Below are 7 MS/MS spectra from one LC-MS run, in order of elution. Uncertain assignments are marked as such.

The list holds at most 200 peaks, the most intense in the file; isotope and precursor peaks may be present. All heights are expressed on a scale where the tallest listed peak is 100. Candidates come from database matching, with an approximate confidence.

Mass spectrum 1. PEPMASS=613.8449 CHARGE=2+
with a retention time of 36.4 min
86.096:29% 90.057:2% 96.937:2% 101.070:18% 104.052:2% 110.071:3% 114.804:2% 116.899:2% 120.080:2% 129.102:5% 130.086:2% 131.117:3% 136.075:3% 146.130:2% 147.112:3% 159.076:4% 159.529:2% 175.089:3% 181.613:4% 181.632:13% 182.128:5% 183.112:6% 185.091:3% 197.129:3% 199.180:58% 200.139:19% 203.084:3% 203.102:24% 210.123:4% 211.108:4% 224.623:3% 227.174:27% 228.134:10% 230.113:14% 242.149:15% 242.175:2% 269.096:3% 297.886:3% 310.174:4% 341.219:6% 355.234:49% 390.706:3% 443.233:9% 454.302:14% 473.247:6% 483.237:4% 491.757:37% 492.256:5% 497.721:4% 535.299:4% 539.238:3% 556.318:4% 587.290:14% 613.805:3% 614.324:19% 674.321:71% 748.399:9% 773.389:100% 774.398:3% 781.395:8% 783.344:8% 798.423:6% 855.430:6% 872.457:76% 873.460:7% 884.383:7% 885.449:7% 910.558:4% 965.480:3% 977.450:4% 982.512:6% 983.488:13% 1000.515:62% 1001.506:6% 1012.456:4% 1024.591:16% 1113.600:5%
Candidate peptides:
1. IIQVVSNRNPS - near certain, 99%
Molecular formula: C52H91N17O17; Precursor mass error: -2.1 ppm; Specificity: one end was not made by the enzyme; Residues whose order the peaks leave open: R8-N9, P10-S11
Assigned peaks: 86.096 = immonium L/I, 101.070 = immonium Q, 185.091 = y2-H2O, 199.180 = a2, 200.139 = internal QV-CO, 203.102 = y2, 227.174 = b2, 228.134 = internal QV, 242.149 = internal IQ, 341.219 = internal IQV, 355.234 = b3, 454.302 = b4, 473.247 = y4, 491.757 = y9-H2O++, 492.256 = y9-H2O++ isotope, 587.290 = y5, 674.321 = y6, 773.389 = y7, 774.398 = y7 isotope, 855.430 = y8-NH3, 872.457 = y8, 873.460 = y8 isotope, 982.512 = y9-H2O, 983.488 = y9-NH3, 1000.515 = y9, 1024.591 = b9, 1113.600 = y10

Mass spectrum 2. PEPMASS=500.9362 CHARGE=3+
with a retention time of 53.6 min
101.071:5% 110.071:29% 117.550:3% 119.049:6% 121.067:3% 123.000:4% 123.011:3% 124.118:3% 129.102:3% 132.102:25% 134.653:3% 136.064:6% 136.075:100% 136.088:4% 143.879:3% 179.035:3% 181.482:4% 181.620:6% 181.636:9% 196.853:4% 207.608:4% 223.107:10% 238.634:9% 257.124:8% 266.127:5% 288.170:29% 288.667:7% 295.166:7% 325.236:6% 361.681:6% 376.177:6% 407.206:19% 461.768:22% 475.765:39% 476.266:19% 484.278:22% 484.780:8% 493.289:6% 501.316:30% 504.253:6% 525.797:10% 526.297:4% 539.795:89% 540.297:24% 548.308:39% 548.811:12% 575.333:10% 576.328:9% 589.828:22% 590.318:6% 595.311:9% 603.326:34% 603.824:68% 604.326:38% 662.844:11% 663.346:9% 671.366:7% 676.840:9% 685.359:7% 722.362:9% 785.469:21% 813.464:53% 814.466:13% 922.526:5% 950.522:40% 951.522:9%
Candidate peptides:
1. SYRPVPLHQQYI - near certain, 99%
Molecular formula: C70H105N19O18; Precursor mass error: -1.1 ppm; Specificity: one end was not made by the enzyme; Residues whose order the peaks leave open: S1-R3, P6-L7
Assigned peaks: 101.071 = immonium Q, 110.071 = immonium H, 132.102 = y1, 136.075 = immonium Y, 223.107 = a2, 257.124 = internal QQ, 266.127 = internal HQ, 295.166 = y2, 407.206 = b3, 475.765 = b8++, 476.266 = a4, 504.253 = b4, 539.795 = b9++, 540.297 = b9++ isotope, 575.333 = a5, 595.311 = b10-NH3++, 603.326 = b5, 603.824 = b10++, 604.326 = internal PLHQQ, 676.840 = b11-NH3++, 685.359 = b11++, 785.469 = a7, 813.464 = b7, 814.466 = b7 isotope, 922.526 = a8, 950.522 = b8, 951.522 = b8 isotope

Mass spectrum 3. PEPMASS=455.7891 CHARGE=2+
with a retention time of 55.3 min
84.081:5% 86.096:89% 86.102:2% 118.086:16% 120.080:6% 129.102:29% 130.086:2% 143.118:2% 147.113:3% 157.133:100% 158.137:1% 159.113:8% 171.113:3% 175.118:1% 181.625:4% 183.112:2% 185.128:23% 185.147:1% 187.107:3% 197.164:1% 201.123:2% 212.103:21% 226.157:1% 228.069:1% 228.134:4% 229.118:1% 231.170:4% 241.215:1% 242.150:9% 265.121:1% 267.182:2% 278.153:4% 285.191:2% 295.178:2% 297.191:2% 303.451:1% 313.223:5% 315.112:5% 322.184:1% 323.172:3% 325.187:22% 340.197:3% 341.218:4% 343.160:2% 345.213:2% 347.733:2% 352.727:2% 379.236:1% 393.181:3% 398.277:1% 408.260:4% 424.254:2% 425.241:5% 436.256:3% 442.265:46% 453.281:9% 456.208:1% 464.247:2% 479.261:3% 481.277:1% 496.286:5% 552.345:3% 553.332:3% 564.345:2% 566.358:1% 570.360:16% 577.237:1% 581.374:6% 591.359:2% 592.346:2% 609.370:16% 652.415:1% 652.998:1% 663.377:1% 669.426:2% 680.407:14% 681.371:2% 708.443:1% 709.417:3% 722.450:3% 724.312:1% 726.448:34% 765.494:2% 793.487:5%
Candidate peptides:
1. ALGVKPNLV - near certain, 99%
Molecular formula: C42H75N11O11; Precursor mass error: -1.2 ppm; Specificity: one end was not made by the enzyme; Residues whose order the peaks leave open: A1-L2
Assigned peaks: 84.081 = immonium K-NH3, 86.096 = immonium L/I, 118.086 = y1, 143.118 = internal LG-CO, 157.133 = a2, 158.137 = a2 isotope, 171.113 = internal LG, 185.128 = b2, 212.103 = internal PN, 226.157 = b5-H2O++, 228.134 = internal NL, 231.170 = y2, 242.150 = b3, 285.191 = internal GVK, 313.223 = a4, 325.187 = internal PNL, 340.197 = internal KPN, 341.218 = b4, 345.213 = y3, 398.277 = internal LGVK, 424.254 = y4-H2O, 425.241 = y4-NH3, 442.265 = y4, 453.281 = internal KPNL, 553.332 = y5-NH3, 570.360 = y5, 652.415 = a7, 663.377 = b7-NH3, 669.426 = y6, 680.407 = b7, 709.417 = y7-NH3, 726.448 = y7, 765.494 = a8, 793.487 = b8

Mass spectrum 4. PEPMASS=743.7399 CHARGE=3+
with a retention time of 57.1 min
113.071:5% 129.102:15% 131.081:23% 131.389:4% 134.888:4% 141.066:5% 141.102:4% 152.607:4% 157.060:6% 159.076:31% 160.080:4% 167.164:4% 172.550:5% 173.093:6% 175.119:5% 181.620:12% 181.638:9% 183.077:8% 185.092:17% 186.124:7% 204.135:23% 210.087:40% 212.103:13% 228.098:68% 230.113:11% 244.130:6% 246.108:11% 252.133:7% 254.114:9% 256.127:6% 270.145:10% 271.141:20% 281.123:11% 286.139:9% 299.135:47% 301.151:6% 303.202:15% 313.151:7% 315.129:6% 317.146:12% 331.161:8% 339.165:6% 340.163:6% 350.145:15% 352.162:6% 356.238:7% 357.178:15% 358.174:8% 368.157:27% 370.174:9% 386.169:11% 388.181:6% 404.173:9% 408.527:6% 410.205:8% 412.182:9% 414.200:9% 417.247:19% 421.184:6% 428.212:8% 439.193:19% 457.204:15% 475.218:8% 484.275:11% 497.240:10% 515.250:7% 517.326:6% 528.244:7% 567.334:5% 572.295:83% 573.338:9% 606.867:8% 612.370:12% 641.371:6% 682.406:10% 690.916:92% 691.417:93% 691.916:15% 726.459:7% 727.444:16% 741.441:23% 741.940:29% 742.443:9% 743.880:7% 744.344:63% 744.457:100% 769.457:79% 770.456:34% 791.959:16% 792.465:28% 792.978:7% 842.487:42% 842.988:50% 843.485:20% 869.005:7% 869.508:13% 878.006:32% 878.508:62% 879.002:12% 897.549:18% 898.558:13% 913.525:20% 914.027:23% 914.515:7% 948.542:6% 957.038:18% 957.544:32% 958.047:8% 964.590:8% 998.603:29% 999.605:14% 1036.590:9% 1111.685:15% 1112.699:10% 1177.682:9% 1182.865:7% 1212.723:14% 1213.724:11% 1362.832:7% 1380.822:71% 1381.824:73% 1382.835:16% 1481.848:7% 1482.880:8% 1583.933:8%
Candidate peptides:
1. ASSASAATTTPATLTKPVGVNVGK - near certain, 99%
Molecular formula: C95H165N27O34; Precursor mass error: -1.5 ppm; Specificity: one end was not made by the enzyme; Residues whose order the peaks leave open: A1-S2, P11-A12, P17-V18, G19-V20, G23-K24
Assigned peaks: 129.102 = y1-H2O, 131.081 = a2, 141.066 = b2-H2O, 159.076 = b2, 160.080 = b2 isotope, 173.093 = internal AT, 186.124 = y2-H2O, 204.135 = y2, 212.103 = internal ASA-H2O, 228.098 = b3-H2O, 230.113 = internal ASA, 244.130 = internal AAT, 246.108 = b3, 252.133 = internal TPA-H2O, 270.145 = internal TPA, 271.141 = internal GVN, 299.135 = b4-H2O, 301.151 = internal ASAA, 303.202 = y3, 317.146 = b4, 331.161 = internal SAAT, 386.169 = b5-H2O, 404.173 = b5, 417.247 = y4, 457.204 = b6-H2O, 475.218 = b6, 484.275 = internal PATLT, 528.244 = b7-H2O, 573.338 = y6, 606.867 = y12++, 612.370 = internal PATLTK, 682.406 = y14-NH3++, 690.916 = y14++, 691.417 = y14++ isotope, 691.916 = y14++ 2nd isotope, 741.441 = y15++, 741.940 = y15++ isotope, 742.443 = y15++ 2nd isotope, 769.457 = y8, 770.456 = y8 isotope, 791.959 = y16++, 792.465 = y16++ isotope, 842.487 = y17++, 842.988 = y17++ isotope, 843.485 = y17++ 2nd isotope, 869.005 = y18-H2O++, 869.508 = y18-H2O++ isotope, 878.006 = y18++, 878.508 = y18++ isotope, 879.002 = y18++ 2nd isotope, 897.549 = y9, 898.558 = y9 isotope, 913.525 = y19++, 914.027 = y19++ isotope, 957.038 = y20++, 957.544 = y20++ isotope, 958.047 = y20++ 2nd isotope, 998.603 = y10, 999.605 = y10 isotope, 1111.685 = y11, 1212.723 = y12, 1213.724 = y12 isotope, 1362.832 = y14-H2O, 1380.822 = y14, 1381.824 = y14 isotope, 1382.835 = y14 2nd isotope, 1481.848 = y15

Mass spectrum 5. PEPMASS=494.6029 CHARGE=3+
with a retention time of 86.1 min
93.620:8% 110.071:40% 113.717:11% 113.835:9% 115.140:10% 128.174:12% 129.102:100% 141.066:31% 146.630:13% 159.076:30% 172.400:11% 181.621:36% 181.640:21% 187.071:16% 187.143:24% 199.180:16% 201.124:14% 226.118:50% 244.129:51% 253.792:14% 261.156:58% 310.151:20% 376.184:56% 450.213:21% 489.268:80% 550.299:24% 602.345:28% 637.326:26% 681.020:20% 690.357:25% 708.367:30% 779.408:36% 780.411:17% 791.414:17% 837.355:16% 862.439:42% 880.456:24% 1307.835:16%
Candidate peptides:
1. ADLIHSAATILDKN - near certain, 99%
Molecular formula: C64H108N18O22; Precursor mass error: -1.1 ppm; Specificity: one end was not made by the enzyme; Residues whose order the peaks leave open: A1-D2, L3-H5, K13-N14
Assigned peaks: 110.071 = immonium H, 159.076 = a2, 187.071 = b2, 244.129 = y2-NH3, 261.156 = y2, 376.184 = y3, 489.268 = y4, 550.299 = b5, 602.345 = y5, 637.326 = b6, 690.357 = b7-H2O, 708.367 = b7, 779.408 = b8, 780.411 = b8 isotope, 862.439 = b9-H2O, 880.456 = b9

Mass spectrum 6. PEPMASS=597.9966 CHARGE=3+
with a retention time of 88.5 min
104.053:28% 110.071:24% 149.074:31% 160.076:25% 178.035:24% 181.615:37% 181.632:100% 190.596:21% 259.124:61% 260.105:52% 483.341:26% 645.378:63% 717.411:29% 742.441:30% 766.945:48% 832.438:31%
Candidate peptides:
1. MQVGSPISLHSINPLAK - very likely, 90%
Molecular formula: C79H134N22O23S; Precursor mass error: -1.9 ppm; Residues whose order the peaks leave open: M1-Q2, G4-S5, P6-H10, S11-K17
Assigned peaks: 104.053 = immonium M, 110.071 = immonium H, 260.105 = b2, 645.378 = y12++, 717.411 = y14++, 742.441 = y7, 766.945 = y15++

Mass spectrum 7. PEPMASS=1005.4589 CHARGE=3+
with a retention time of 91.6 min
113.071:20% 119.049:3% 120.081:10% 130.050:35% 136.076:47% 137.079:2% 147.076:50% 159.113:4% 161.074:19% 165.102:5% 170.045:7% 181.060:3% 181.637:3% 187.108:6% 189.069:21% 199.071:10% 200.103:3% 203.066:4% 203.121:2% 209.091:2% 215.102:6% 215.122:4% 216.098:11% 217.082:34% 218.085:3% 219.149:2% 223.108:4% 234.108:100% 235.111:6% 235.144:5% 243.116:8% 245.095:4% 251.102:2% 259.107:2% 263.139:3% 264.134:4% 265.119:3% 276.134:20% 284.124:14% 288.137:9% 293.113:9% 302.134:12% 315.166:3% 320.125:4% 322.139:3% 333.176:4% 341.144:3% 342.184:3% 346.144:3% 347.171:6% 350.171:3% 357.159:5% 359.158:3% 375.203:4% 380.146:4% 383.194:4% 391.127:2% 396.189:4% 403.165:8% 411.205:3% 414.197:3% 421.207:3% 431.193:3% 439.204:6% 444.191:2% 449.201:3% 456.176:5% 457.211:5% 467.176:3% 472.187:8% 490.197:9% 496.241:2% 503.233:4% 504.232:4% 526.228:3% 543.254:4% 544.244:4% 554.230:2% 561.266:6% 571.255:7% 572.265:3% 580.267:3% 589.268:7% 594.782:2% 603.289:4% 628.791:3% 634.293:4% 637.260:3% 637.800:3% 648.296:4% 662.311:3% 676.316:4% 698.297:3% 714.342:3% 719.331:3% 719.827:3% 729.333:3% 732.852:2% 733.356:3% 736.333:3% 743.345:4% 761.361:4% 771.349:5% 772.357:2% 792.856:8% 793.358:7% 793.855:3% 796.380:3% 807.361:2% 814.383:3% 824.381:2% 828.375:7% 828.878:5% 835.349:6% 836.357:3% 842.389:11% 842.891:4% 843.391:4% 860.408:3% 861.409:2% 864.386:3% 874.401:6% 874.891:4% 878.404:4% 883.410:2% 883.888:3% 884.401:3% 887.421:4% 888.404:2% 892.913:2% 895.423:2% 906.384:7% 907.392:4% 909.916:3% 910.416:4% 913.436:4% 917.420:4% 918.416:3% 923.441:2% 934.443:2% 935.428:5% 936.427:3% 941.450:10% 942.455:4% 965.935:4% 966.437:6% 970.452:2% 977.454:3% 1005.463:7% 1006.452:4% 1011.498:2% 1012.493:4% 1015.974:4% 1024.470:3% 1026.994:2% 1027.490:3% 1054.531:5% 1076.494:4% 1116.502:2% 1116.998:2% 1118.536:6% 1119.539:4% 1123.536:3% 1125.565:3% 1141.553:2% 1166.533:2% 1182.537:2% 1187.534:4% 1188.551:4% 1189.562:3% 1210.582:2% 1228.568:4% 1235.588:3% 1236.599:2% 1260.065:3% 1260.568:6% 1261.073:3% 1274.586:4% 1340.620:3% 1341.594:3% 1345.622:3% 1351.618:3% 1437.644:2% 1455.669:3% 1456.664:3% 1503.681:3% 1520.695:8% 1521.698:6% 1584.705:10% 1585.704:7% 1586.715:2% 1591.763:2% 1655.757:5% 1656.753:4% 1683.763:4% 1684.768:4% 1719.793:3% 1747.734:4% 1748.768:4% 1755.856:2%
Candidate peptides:
1. GMVDSVFQAPM(+15.99)GTGTHHAVLSSYEYVSQ - likely, 80%
Assigned peaks: 120.081 = immonium F, 130.050 = y1-NH3, 136.076 = immonium Y, 137.079 = immonium Y isotope, 147.076 = y1, 159.113 = internal SV-CO, 161.074 = a2, 187.108 = internal SV, 189.069 = b2, 200.103 = internal QA, 203.066 = internal DS, 215.102 = internal VD, 216.098 = y2-H2O, 217.082 = y2-NH3, 218.085 = y2-NH3 isotope, 223.108 = internal SY-CO, 234.108 = y2, 235.111 = y2 isotope, 235.144 = internal YV-CO, 245.095 = internal PM(+15.99), 251.102 = internal SY, 263.139 = internal YV, 265.119 = internal YE-CO, 276.134 = internal FQ, 284.124 = internal VDS-H2O, 288.137 = b3, 293.113 = internal YE, 302.134 = internal VDS, 315.166 = y3-H2O, 333.176 = y3, 346.144 = internal MVD, 347.171 = internal FQA, 350.171 = internal YVS, 375.203 = internal VFQ, 380.146 = internal SYE, 403.165 = b4, 444.191 = internal QAPM(+15.99), 449.201 = internal DSVF, 456.176 = internal YEY, 467.176 = internal SSYE, 472.187 = b5-H2O, 490.197 = b5, 496.241 = y4, 561.266 = a6, 571.255 = b6-H2O, 589.268 = b6, 736.333 = b7, 864.386 = b8, 909.916 = y17-NH3++, 910.416 = y17-NH3++ isotope, 917.420 = b9-H2O, 918.416 = b9-H2O isotope, 935.428 = b9, 936.427 = b9 isotope, 1005.463 = prec+++, 1026.994 = b20++, 1027.490 = b20++ isotope, 1228.568 = y11-NH3, 1260.065 = b24++, 1260.568 = b24++ isotope, 1261.073 = b24++ 2nd isotope, 1341.594 = b25++

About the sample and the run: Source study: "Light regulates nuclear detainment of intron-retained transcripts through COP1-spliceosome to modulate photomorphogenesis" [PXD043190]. The sample was obtained from Arabidopsis thaliana. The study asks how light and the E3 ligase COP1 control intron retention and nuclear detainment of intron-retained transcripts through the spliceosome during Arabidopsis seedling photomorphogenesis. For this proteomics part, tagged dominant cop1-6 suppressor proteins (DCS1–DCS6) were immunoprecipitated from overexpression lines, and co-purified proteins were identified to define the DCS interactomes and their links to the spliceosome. Sample conditions: genotype: DCS3 overexpression (HA tag); treatment: immunoprecipitation bait DCS3 (HA tag). For digestion, trypsin was used. Mass spectrometer: Orbitrap Fusion. Fragmentation method: HCD.